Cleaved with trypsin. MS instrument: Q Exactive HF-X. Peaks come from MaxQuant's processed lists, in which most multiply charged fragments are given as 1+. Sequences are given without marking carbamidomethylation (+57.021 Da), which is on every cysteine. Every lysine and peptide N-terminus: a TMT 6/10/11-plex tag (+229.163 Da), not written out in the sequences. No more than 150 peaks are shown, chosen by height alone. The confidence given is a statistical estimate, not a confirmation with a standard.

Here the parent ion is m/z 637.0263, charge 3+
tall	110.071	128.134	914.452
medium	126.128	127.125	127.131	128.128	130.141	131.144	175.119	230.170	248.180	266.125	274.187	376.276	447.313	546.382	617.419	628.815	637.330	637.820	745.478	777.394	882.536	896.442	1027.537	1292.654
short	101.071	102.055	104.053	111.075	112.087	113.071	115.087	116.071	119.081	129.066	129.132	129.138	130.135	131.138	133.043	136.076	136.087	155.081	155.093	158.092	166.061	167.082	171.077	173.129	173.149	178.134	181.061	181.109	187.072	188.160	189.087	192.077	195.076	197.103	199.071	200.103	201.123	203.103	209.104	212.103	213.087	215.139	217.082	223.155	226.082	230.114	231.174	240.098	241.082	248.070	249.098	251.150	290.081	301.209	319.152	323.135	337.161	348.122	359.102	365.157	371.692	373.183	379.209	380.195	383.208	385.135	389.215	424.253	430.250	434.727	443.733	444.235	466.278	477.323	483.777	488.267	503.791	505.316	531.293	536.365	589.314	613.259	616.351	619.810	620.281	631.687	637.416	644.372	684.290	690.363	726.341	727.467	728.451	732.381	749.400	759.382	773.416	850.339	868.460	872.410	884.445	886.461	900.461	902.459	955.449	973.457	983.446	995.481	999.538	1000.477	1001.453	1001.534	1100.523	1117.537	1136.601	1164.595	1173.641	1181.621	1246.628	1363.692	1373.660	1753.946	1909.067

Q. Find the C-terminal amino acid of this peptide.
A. Lysine, symbol K.

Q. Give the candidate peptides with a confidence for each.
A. GSNTTSHLHQAVAK
Confidence in the match: very strong

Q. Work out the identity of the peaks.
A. y1 (376.276), y2 (447.313), y3 (546.382), y4 (617.419), y5 (745.478), y6 (882.536), b3 (488.267), b4 (589.314), b5 (690.363), b6 (777.394), b7 (914.452), b8 (1027.537), b9 (1164.595), b10 (1292.654), b11 (1363.692), y5-NH3 (728.451), b6-H2O (759.382), b7-H2O (896.442), a6 (749.400), a7 (886.461), a8 (999.538), a9 (1136.601), parent (1909.067), int TS-H2O (171.077), int TS (189.087), int QA (200.103), int TT (203.103), int HL-CO (223.155), int HL (251.150), int HQ (266.125), int HQA (337.161), int LHQ (379.209), imm Q (101.071), imm H (110.071), whole tag (230.170), tag reporter (126.128), tag reporter (127.125), tag reporter (127.131), tag reporter (128.128), tag reporter (128.134), tag reporter (129.132), tag reporter (129.138), tag reporter (130.135), tag reporter (130.141), tag reporter (131.138), tag reporter (131.144), imm H 13C (111.075), whole tag 13C (231.174)